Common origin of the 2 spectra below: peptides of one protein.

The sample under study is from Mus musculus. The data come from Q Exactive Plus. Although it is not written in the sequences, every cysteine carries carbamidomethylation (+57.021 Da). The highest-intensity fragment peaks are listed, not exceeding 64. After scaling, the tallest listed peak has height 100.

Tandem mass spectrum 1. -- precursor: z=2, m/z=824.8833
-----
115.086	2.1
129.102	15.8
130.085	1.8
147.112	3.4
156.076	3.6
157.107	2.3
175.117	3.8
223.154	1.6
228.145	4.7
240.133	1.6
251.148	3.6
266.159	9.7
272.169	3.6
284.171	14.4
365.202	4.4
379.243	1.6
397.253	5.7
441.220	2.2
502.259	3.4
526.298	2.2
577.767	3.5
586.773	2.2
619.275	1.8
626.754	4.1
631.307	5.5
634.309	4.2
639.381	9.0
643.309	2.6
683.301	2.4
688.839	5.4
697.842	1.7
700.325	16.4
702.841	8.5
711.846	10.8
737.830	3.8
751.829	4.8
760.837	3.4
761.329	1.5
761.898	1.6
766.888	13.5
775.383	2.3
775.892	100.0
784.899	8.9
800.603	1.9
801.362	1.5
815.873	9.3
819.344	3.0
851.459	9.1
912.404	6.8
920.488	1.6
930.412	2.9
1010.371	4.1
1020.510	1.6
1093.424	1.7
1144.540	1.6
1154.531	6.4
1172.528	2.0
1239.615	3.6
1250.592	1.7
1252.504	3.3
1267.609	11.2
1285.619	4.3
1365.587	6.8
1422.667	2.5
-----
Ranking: {"RAHHES[+79.9663]PDLELHK": "99%"}
What each peak is: precursor-H3PO4(2+) 775.89, b6-H3PO4 700.33, y1-H2O 129.10, y2 284.17, b11-H3PO4 1267.61, y2-H2O 266.16, precursor-H2O(2+) 815.87, y7 851.46, y5 639.38, b12-H3PO4(2+) 702.84, b8-H3PO4 912.40, b11 1365.59, b10-H3PO4 1154.53, y3 397.25, b5 631.31, b12(2+) 751.83, b2 228.15, b3 365.20, b11-H3PO4(2+) 634.31, b10(2+) 626.75, b8 1010.37, y12-H2O(2+) 737.83, int. LH 251.15, b10-H3PO4(2+) 577.77, b4 502.26, y1 147.11, b10 1252.50, b11(2+) 683.30, y4 526.30, y1-NH3 130.09, y12-H3PO4(2+) 697.84, int. LH-CO 223.15, y3-H2O 379.24, y8-H3PO4 920.49

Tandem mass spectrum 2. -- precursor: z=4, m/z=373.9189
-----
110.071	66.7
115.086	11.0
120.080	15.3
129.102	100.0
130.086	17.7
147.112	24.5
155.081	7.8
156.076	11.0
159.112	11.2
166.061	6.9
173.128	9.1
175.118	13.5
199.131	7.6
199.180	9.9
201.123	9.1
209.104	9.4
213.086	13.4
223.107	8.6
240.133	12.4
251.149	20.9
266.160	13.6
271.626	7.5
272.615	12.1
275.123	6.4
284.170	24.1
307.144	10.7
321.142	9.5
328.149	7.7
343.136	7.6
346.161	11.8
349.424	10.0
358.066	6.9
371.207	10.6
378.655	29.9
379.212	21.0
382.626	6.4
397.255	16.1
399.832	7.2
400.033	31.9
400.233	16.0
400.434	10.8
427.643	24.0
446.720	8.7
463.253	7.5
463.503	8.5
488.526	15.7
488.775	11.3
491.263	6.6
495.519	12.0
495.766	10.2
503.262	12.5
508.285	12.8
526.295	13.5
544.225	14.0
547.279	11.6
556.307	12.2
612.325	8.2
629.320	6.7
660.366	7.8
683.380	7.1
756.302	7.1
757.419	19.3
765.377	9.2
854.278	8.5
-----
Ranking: {"AHHES[+79.9663]PDLELHK": "99%"}
What each peak is: y1-H2O 129.10, immonium H 110.07, b7-H3PO4(2+) 378.66, y1 147.11, y2 284.17, b7(2+) 427.64, y1-NH3 130.09, y3 397.26, b5-H3PO4 544.23, y2-H2O 266.16, y4 526.30, y4-H2O 508.29, b5-H3PO4(2+) 272.62, b3 346.16, precursor-H3PO4(4+) 349.42, b6-H3PO4(2+) 321.14, b2 209.10, b7 854.28, b3-H2O 328.15, y3(2+) 199.13, b7-H3PO4 756.30

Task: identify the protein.
BUD13 homolog (Bud13, Q8R149).

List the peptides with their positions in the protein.
RAHHESPDLELHK (292-304), AHHESPDLELHK (293-304).

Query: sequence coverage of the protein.
Sequence coverage is 2% (13 of 637 residues).